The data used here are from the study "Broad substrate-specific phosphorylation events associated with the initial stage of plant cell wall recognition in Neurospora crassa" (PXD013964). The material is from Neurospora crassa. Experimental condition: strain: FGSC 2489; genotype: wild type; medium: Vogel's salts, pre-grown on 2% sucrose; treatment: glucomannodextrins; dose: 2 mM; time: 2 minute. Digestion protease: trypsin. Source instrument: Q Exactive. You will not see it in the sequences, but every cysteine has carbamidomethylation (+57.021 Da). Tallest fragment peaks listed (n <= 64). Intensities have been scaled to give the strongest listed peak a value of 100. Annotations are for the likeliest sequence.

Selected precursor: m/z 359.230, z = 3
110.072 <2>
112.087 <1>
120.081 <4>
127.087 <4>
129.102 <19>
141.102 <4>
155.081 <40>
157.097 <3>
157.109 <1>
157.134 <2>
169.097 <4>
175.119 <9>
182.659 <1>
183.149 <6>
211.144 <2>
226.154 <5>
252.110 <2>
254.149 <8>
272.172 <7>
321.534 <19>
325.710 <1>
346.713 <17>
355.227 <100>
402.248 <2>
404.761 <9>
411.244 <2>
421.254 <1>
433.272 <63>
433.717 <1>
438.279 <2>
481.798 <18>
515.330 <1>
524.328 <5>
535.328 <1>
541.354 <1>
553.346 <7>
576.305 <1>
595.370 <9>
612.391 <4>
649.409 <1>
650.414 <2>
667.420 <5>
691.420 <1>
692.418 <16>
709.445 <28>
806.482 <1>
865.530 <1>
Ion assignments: 175.119 y1+ +R | 272.172 y2+ +P | 541.354 y4+ +LR | 612.391 y5+ +A | 709.445 y6+ +P | 355.227 y6++ | 404.761 y7++ +V | 865.530 y8+ +G | 433.272 y8++ | 481.798 y9++ +P | 321.534 y9+++ | 211.144 b2+ +LP | 535.328 b6+ | 157.109 y1-H2O+ | 411.244 y3-NH3+ | 524.328 y4-NH3+ | 595.370 y5-NH3+ | 692.418 y6-NH3+ | 346.713 y6-NH3++ | 183.149 a2+ | 127.087 int(PG-CO) | 129.102 int(GV-CO) | 141.102 int(PA-CO) | 155.081 int(PG) | 157.097 int(GV) | 169.097 int(PA) | 254.149 int(PGV) | 438.279 int(PALR) | 112.087 immonium R-NH3
Top hit: LPGVPALRPR (99%)
Mods: none; Calculated mass: 1074.6662 Da; Intensity explained: 90%; Bond coverage: 8 of 9; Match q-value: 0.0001; Protein: 60S ribosomal protein L34 (NCU07857, Q7RVY8); Measured neutral mass: 1074.668 Da; Order not shown by the fragments: L7-R8